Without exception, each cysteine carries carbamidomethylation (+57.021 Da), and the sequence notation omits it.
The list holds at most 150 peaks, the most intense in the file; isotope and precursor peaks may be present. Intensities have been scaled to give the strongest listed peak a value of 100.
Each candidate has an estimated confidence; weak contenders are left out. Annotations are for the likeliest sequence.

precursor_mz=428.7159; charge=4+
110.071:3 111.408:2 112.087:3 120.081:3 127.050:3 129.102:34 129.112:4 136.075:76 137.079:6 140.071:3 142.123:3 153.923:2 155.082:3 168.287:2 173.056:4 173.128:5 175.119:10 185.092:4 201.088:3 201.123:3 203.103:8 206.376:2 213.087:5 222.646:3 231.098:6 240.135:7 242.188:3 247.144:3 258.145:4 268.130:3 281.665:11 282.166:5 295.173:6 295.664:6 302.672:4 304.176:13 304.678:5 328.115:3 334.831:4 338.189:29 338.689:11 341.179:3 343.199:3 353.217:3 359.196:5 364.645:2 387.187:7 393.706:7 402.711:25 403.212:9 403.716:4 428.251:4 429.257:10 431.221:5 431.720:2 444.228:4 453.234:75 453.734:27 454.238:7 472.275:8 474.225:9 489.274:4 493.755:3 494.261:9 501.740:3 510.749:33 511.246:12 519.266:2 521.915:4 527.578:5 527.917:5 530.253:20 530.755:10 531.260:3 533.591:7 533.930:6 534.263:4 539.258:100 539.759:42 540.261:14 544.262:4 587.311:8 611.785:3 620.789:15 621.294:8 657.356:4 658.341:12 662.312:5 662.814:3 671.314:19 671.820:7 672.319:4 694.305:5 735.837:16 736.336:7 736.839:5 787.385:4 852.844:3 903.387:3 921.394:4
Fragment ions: 539.258 [y9^2+], 136.075 [immonium Y], 453.234 [y7^2+], 539.759 [y9^2+ iso1], 510.749 [y8^2+], 338.189 [y5^2+], 453.734 [y7^2+ iso1], 402.711 [y6^2+], 530.253 [y9-H2O^2+], 671.314 [y11^2+], 735.837 [y12^2+], 620.789 [y10^2+], 540.261 [y9^2+ iso2], 511.246 [y8^2+ iso1], 658.341 [y5-NH3], 338.689 [y5^2+ iso1], 175.119 [y1], 530.755 [y9-H2O^2+ iso1], 474.225 [y3-NH3], 403.212 [y6^2+ iso1], 203.103 [int ET-CO], 472.275 [b4], 621.294 [y10^2+ iso1], 587.311 [y4-NH3], 736.336 [y12^2+ iso1], 533.591 [y13^3+], 671.820 [y11^2+ iso1], 240.135 [int KE-H2O], 454.238 [y7^2+ iso2], 393.706 [y6-H2O^2+], 533.930 [y13^3+ iso1], 231.098 [int ET], 137.079 [immonium Y iso1], 213.087 [int ET-H2O], 736.839 [y12^2+ iso2], 662.312 [y11-H2O^2+], 787.385 [y6-NH3], 173.056 [int GD], 302.672 [y4^2+], 534.263 [y13^3+ iso2], 258.145 [int KE], 672.319 [y11^2+ iso2], 403.716 [y6^2+ iso2], 129.112 [immonium R], 444.228 [y7-H2O^2+], 112.087 [immonium R-NH3], 531.260 [y9-H2O^2+ iso2], 662.814 [y11-H2O^2+ iso1], 242.188 [b2], 611.785 [y10-H2O^2+], 353.217 [b3-H2O], 501.740 [y8-H2O^2+], 201.088 [int EA]
Best match: IKETYGDTEAICRR
Certainty: 0.99
Chemical formula: C71H118N22O25S | Precursor mass error: -0.8 ppm | Share of listed intensity explained: 76% | Observed mass: 1710.834 Da | Order taken from the database: I11-R13

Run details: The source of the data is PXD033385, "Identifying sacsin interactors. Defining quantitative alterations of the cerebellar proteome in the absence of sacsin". The study covers Homo sapiens and Mus musculus. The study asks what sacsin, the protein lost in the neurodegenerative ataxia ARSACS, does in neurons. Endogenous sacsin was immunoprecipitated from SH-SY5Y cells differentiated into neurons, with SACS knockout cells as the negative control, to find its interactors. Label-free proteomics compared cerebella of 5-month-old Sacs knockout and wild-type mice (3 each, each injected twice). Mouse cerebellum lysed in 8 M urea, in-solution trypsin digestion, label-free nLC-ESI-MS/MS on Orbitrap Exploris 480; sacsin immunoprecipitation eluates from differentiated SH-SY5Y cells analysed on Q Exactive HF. Experimental condition: strain: C57BL/6; material: cerebellum; genotype: wild type; extract: whole tissue lysate (8 M urea); method: Orbitrap Exploris 480. enzyme=trypsin. Method used for fragmentation: HCD.